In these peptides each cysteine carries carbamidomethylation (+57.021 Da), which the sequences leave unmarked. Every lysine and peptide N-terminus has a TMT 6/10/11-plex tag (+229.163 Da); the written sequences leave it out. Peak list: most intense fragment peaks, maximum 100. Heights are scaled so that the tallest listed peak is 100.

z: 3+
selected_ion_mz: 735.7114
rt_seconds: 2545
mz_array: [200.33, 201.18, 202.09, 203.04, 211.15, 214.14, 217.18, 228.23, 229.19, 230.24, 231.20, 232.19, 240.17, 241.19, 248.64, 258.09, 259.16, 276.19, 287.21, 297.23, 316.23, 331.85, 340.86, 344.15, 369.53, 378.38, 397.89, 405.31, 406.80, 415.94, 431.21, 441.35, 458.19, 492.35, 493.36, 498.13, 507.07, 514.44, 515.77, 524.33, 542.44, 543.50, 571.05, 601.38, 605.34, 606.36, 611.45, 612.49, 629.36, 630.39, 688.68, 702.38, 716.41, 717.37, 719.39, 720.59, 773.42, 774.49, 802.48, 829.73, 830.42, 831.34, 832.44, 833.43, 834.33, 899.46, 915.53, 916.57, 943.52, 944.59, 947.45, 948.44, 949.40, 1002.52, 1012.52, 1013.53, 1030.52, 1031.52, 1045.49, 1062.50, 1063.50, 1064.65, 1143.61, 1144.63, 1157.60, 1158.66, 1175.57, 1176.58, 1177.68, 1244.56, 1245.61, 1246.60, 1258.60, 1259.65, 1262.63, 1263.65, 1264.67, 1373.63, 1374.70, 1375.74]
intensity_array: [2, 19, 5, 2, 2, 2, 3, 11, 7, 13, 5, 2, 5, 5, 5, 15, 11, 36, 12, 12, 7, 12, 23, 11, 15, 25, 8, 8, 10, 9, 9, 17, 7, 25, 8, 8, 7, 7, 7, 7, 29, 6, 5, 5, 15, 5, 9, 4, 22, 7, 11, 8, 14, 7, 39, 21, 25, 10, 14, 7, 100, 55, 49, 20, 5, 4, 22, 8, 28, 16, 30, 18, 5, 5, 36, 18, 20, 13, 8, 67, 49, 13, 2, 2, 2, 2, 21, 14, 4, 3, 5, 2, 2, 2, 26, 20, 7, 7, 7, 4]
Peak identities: 830.42: b8; 1062.50: y9; 831.34: b8 iso1; 1063.50: y9 iso1; 719.39: y6; 276.19: y2; 1012.52: b10-H2O; 947.45: y8; 542.44: b4; 943.52: b9; 1262.63: y11; 492.35: y4; 773.42: b7; 629.36: b5; 915.53: a9; 1175.57: y10; 1263.65: y11 iso1; 1030.52: b10; 948.44: y8 iso1; 1013.53: b10-H2O iso1; 441.35: b3; 944.59: b9 iso1; 258.09: y2-H2O; 605.34: y5; 1176.58: y10 iso1; 802.48: a8; 716.41: b6; 1031.52: b10 iso1; 287.21: b1; 688.68: y12²⁺; 774.49: b7 iso1; 493.36: y4 iso1; 405.31: y3; 702.38: y6-NH3; 1045.49: y9-NH3; 1373.63: b13; 717.37: b6 iso1; 524.33: b4-H2O; 630.39: b5 iso1; 1374.70: b13 iso1; 515.77: b10²⁺; 543.50: b4 iso1; 606.36: y5 iso1; 1245.61: y11-NH3; 601.38: a5; 1258.60: b12; 1157.60: y10-H2O; 1246.60: y11-NH3 iso1; 1143.61: b11; 1158.66: y10-H2O iso1
Proposed sequence: GPGTSSGGLSIDDINLSETR - 99%
Elemental formula: C88[13C]4H154N25[15N]O36; Theoretical neutral mass: 2204.1124 Da; Bond coverage: 17 of 19; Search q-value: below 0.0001; Stretches of unproven order: P2-G3, T19-R20

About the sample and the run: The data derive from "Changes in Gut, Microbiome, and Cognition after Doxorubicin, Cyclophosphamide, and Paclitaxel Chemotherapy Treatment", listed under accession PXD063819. Sampled organism(s): Mus musculus. Digestion of the proteins employed trypsin. The mass spectrometer used for acquisition was Orbitrap Eclipse. MS2 resolution: low (0.5 m/z tolerance).